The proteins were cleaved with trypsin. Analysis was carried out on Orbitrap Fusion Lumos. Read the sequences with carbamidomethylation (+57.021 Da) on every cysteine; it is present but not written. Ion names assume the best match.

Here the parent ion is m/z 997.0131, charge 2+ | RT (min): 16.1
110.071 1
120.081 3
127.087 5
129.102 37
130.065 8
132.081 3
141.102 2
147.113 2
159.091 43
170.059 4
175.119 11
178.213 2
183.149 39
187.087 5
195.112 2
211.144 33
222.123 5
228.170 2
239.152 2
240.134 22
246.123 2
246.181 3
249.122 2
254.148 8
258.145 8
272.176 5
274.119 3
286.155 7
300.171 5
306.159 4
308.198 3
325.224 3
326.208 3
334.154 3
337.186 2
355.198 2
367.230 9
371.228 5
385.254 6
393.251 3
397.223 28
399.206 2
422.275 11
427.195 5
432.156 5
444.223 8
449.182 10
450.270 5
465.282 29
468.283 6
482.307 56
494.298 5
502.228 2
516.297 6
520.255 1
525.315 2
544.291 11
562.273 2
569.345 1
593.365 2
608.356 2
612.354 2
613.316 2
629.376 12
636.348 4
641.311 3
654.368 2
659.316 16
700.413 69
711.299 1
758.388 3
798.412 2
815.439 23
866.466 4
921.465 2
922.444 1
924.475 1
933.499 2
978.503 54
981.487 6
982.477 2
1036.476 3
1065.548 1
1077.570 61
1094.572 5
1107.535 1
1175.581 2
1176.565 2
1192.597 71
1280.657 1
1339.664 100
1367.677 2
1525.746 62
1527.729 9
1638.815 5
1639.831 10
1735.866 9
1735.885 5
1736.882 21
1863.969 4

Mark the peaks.
1339.664 [y11]; 1192.597 [y10]; 700.413 [y6]; 1525.746 [y12]; 1077.570 [y9]; 482.307 [y4]; 978.503 [y8]; 159.091 [imm(W)]; 183.149 [int. PL-CO]; 211.144 [int. PL]; 465.282 [y4-NH3]; 397.223 [int. PLW]; 815.439 [y7]; 240.134 [b2-H2O]; 659.316 [int. PLWFD]; 629.376 [y5]; 544.291 [int. PLWF]; 175.119 [y1]; 449.182 [int. WFD]; 258.145 [b2]; 468.283 [b4]; 385.254 [y3]; 1638.815 [y13]; 1735.885 [y14]; 272.176 [int. LW-CO]; 300.171 [int. LW]; 450.270 [b4-H2O]; 306.159 [int. WF-CO]; 1863.969 [y15]; 636.348 [b5-H2O]; 758.388 [int. PLWFDV]; 334.154 [int. WF]; 308.198 [int. PPL]; 120.081 [imm(F)]; 355.198 [b3]; 337.186 [b3-H2O]; 1175.581 [y10-NH3]; 195.112 [int. PP]; 798.412 [y7-NH3]; 612.354 [y5-NH3]; 525.315 [int. KPLW]

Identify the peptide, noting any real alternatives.
EKPLWFDVYDAFPPLR
Conf.: 99%

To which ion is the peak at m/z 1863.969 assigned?
m/z 1863.969: y15, the last 15 residues (KPLWFDVYDAFPPLR), charge 1+.